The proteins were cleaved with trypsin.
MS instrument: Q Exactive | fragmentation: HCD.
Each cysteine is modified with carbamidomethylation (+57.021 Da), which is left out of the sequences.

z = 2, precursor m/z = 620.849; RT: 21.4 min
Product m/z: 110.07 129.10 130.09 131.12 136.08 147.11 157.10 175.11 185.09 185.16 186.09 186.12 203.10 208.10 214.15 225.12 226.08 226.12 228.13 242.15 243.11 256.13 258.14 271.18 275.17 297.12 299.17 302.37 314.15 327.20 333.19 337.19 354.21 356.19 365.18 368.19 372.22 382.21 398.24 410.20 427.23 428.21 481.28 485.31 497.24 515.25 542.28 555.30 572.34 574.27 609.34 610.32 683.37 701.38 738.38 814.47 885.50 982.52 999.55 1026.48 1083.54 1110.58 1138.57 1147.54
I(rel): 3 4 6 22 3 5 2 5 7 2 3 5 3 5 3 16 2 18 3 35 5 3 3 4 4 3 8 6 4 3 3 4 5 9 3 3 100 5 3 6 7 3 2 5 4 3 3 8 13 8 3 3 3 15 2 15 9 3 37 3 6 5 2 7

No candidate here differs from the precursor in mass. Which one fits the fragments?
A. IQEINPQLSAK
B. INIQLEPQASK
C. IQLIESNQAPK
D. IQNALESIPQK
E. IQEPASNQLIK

D
Matched b and y ions by option: 3 for A, 2 for B, 3 for C, 12 for D and 3 for E.

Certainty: 0.99
Fragment ions: 129.10 [y1-H2O], 130.09 [y1-NH3], 147.11 [y1], 186.09 [int NA], 214.15 [a2], 225.12 [b2-NH3], 226.12 [int PQ], 242.15 [b2], 243.11 [int QN], 258.14 [y2-NH3], 275.17 [y2], 299.17 [int NAL], 314.15 [int QNA], 354.21 [y3-H2O], 356.19 [b3], 372.22 [y3], 410.20 [b4-NH3], 427.23 [b4], 428.21 [int NALE], 485.31 [y4], 555.30 [y10-H2O++], 572.34 [y5], 683.37 [y6-H2O], 701.38 [y6], 738.38 [b7-H2O], 814.47 [y7], 885.50 [y8], 982.52 [y9-NH3], 999.55 [y9], 1110.58 [y10-NH3]